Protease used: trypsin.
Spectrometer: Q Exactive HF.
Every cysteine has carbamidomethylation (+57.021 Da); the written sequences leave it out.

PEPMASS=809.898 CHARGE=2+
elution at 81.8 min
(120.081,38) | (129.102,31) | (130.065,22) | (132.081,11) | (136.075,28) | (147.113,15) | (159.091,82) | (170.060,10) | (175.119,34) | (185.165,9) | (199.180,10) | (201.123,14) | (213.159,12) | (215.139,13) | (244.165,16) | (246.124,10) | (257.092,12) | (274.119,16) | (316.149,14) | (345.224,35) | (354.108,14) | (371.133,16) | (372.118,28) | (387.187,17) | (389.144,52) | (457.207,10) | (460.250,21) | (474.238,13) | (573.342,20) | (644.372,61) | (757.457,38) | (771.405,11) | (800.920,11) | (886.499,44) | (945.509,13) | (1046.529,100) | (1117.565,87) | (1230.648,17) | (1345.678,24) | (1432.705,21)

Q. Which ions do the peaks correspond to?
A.
159.091	imm. W
175.119	y1
246.124	a2
274.119	b2
316.149	int. SDL
345.224	y3
371.133	b3-18
387.187	int. SDLA
389.144	b3
460.250	y4
644.372	y6
757.457	y7
886.499	y8
1046.529	y9
1117.565	y10
1230.648	y11
1345.678	y12
1432.705	y13

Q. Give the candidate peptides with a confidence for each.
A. WSDLACEIALDAVR
Match confidence: confident, 99%
Competing matches: none close

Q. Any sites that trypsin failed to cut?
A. Zero.

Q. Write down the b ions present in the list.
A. b2 and b3.

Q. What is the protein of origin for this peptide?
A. T-complex protein 1 subunit gamma (A0A7M6UMW5), residues 171 to 184.